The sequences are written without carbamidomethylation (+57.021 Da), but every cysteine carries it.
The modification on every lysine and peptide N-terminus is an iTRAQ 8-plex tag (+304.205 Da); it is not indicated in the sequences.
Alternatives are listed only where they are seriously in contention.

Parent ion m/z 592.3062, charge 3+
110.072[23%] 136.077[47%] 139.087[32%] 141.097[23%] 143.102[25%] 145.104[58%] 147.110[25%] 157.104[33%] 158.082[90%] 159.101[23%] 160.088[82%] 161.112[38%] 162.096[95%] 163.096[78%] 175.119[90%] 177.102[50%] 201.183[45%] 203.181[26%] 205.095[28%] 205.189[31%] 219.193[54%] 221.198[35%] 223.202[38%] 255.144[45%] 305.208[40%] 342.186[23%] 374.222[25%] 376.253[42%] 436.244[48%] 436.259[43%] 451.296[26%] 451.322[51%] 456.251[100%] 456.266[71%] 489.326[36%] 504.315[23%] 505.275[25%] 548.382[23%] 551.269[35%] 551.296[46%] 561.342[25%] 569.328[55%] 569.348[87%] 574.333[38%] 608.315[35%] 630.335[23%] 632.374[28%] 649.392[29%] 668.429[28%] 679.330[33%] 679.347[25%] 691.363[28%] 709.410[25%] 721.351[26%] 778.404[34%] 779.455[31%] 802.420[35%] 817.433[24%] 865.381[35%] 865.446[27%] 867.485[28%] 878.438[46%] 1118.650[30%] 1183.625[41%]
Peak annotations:
  175.119 y1 +R
  456.251 y4 +PSP
  569.348 y5 +L
  436.259 b1 +M
  551.269 b2 +D
  679.347 b3 +Q
  255.144 y2-NH3
  342.186 y3-NH3
  779.455 y7-NH3
Call: MDQGENQVLPSPR
Posterior probability: 0.70
Next best: something unlisted, probability 0.30
Measured neutral mass: 1773.897 Da

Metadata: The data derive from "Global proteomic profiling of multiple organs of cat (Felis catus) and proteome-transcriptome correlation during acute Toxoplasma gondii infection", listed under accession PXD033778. Sampled organism(s): Felis catus. Recorded for this sample: time: 7 days post-infection. Cleaved with trypsin. Data acquired on TripleTOF 5600.